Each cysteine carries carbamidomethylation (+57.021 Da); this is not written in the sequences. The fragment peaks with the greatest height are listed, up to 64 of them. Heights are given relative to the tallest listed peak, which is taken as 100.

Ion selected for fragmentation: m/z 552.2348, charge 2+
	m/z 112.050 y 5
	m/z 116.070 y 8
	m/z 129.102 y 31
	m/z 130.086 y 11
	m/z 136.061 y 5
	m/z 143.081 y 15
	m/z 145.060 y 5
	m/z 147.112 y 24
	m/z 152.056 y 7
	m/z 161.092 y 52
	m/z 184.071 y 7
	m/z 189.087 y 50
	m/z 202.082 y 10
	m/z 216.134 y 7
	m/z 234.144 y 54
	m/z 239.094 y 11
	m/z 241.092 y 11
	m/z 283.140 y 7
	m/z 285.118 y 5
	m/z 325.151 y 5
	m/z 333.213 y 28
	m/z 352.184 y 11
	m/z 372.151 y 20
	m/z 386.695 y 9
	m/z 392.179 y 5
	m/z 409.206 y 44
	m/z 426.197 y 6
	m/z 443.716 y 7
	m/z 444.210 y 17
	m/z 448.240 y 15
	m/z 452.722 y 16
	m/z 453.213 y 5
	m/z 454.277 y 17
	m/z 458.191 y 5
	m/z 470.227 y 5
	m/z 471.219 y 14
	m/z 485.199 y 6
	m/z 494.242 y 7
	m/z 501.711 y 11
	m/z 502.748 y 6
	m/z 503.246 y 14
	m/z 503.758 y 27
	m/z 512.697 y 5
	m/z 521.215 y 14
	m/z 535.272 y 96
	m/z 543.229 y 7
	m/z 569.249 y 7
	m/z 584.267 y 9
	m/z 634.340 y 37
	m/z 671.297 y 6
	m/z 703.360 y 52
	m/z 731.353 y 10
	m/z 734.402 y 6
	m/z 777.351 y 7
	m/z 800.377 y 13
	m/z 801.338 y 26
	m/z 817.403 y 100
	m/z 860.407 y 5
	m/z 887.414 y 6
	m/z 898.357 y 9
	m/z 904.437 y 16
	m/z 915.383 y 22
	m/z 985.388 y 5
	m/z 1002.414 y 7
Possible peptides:
1. TSNS[Phospho]VSDVSK: 99%
Chemical formula: C40H71N12O22P | Monoisotopic mass: 1102.4543 Da | Precursor error: +0.6 ppm | Matched intensity: 74% | Precursor neutral mass: 1102.455 Da | Order not fixed by the main ion series: none
Peak identities:
129.10 y1-H2O+
130.09 y1-NH3+
147.11 y1+
161.09 a2+
184.07 internal SN-H2O
189.09 b2+
202.08 internal SN
216.13 y2-H2O+
234.14 y2+
285.12 b3-H2O+
333.21 y3+
352.18 y7-H3PO4++
372.15 b4-H3PO4+
409.21 y8-H3PO4++
448.24 y4+
452.72 y9-H3PO4++
458.19 y8++
471.22 b5-H3PO4+
501.71 y9++
503.25 precursor-H3PO4++
535.27 y5+
543.23 precursor-H2O++
634.34 y6+
703.36 y7-H3PO4+
801.34 y7+
817.40 y8-H3PO4+
898.36 y8-NH3+
904.44 y9-H3PO4+
915.38 y8+
985.39 y9-NH3+
1002.41 y9+

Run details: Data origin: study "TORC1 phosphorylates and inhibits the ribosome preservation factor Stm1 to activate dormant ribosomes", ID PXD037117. Species listed for the study: Saccharomyces cerevisiae and Homo sapiens. The sample: extract: phosphopeptides (Fe(III)-IMAC enrichment). Spectra from Orbitrap Fusion Lumos.